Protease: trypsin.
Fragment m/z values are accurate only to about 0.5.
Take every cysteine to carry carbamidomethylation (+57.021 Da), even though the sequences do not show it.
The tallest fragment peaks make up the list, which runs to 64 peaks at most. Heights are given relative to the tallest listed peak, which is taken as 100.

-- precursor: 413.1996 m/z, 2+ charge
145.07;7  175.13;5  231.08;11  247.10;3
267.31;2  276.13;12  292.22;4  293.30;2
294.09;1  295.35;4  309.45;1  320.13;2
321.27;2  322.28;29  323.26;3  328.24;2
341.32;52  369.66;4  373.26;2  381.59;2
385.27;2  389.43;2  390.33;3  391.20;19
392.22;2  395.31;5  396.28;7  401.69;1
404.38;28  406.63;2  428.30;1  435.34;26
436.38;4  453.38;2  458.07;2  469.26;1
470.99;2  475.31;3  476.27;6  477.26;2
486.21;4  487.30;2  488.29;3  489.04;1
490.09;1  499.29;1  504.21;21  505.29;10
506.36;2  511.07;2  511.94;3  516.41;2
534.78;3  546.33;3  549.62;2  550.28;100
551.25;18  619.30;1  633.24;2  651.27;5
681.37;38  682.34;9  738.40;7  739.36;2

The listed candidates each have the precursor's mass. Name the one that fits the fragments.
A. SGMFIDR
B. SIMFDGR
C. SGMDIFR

C
How many b and y ions match? 9 for A, 4 for B and 13 for C.

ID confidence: 0.99
Ion assignments:
m/z 145.07: b2
m/z 175.13: y1
m/z 276.13: b3
m/z 322.28: y2
m/z 341.32: y5²⁺
m/z 391.20: b4
m/z 392.22: b4 isotope
m/z 404.38: precursor-H2O²⁺
m/z 435.34: y3
m/z 436.38: y3 isotope
m/z 476.27: a5
m/z 486.21: b5-H2O
m/z 504.21: b5
m/z 505.29: b5 isotope
m/z 550.28: y4
m/z 551.25: y4 isotope
m/z 633.24: b6-H2O
m/z 651.27: b6
m/z 681.37: y5
m/z 682.34: y5 isotope
m/z 738.40: y6
m/z 739.36: y6 isotope